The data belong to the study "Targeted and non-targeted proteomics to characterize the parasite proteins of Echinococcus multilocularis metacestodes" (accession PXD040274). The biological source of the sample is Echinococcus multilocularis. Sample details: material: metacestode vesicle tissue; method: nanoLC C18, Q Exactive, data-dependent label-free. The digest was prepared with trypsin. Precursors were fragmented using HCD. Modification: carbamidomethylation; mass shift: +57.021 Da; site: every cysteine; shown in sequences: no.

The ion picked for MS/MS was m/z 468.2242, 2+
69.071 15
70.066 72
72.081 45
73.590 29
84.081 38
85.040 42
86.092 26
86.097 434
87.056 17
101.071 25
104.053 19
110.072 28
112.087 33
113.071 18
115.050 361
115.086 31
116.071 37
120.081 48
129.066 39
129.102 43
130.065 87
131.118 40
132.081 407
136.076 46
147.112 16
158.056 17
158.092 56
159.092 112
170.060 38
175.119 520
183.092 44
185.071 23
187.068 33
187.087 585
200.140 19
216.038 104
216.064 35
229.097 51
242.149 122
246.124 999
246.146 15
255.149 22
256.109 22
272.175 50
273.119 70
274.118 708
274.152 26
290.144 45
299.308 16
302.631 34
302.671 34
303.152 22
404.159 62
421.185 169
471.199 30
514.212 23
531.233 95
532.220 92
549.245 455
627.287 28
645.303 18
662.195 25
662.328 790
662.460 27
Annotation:
y1	175.119
y2	290.144
y3	421.185
y4	549.245
y5	662.328
b2	274.118
y1-NH3	158.092
y2-NH3	273.119
y3-NH3	404.159
y4-H2O	531.233
y4-NH3	532.220
y5-NH3	645.303
b2-H2O	256.109
a2	246.124
internal-IQ	242.149
immonium L/I	86.097
immonium Q	101.071
immonium M	104.053
immonium R-NH3	112.087
immonium W	159.092
Shortlist:
* SWIQMDR: 0.99
Modifications: none
Theoretical neutral mass: 934.4331 Da
Precursor mass error: +0.8 ppm
Bond coverage: 5 of 6
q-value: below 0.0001
Protein match: Synaptic vesicle membrane protein VAT 1 (EmuJ_000935200, A0A068YH49)
Species: Echinococcus multilocularis